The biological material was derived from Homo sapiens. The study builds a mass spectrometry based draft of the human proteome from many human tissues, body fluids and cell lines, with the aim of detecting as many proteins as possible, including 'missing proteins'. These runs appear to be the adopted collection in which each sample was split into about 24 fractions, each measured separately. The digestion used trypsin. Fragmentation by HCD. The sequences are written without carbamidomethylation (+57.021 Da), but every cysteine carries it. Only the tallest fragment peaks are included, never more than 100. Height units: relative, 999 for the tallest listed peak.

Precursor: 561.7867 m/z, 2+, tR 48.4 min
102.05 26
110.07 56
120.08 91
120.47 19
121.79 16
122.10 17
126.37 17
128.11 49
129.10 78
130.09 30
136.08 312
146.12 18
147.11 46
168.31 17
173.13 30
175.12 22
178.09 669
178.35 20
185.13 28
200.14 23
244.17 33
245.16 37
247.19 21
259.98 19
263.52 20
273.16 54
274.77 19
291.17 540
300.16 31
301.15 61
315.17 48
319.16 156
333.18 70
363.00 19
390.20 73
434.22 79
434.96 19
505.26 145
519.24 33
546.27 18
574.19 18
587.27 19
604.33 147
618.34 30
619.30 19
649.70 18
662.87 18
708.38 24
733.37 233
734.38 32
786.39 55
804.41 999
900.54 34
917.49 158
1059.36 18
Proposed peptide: [Acetyl]-YLAEVATGEK (99%)
Modified residues: acetylation on the N-terminus
Precursor mass error: -1.4 ppm
Matched intensity: 82%
Cleavages seen: 8 of 9
Protein: 14-3-3 protein gamma (YWHAG, P61981)
Protein positions: 133-142
Organism: Homo sapiens
Neutral mass: 1121.559 Da
Peak identities: imm. E at 102.05; y1-H2O at 129.10; y1-NH3 at 130.09; imm. Y at 136.08; y1 at 147.11; a1 at 178.09; int. LA at 185.13; a2 at 291.17; int. AEV at 300.16; b2-H2O at 301.15; y3-H2O at 315.17; b2 at 319.16; y3 at 333.18; b3 at 390.20; y4 at 434.22; y5 at 505.26; b4 at 519.24; y6 at 604.33; y7 at 733.37; y8-H2O at 786.39; y8 at 804.41; y9 at 917.49